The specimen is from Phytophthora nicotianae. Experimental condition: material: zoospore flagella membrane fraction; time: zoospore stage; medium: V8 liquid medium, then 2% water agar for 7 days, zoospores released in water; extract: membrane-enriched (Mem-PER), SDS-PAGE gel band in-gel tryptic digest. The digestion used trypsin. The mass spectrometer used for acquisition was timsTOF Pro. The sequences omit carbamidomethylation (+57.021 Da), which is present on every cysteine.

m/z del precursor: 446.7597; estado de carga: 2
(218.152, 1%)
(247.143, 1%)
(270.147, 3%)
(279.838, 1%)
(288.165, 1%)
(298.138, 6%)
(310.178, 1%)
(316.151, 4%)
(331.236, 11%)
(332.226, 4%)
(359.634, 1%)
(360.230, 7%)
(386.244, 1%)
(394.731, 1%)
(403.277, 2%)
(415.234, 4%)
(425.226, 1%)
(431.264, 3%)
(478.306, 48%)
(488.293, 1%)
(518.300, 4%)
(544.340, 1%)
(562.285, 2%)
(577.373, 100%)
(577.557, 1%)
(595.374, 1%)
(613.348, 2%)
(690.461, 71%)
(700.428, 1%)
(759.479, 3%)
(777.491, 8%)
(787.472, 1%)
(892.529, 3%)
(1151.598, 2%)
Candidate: DSLVFLAK
Estimated confidence: 0.99
Modifications: none | Elemental formula: C42H69N9O12 | Calculated mass: 891.5066 Da | Intensity explained: 86% | Backbone bonds with an ion: 6 of 7 | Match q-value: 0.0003 | Precursor neutral mass: 891.505 Da
Peaks accounted for:
577.373 y5
690.461 y6
478.306 y4
331.236 y3
777.491 y7
360.230 internal LVF
298.138 b3-H2O
316.151 b3
759.479 y7-H2O
562.285 b5
218.152 y2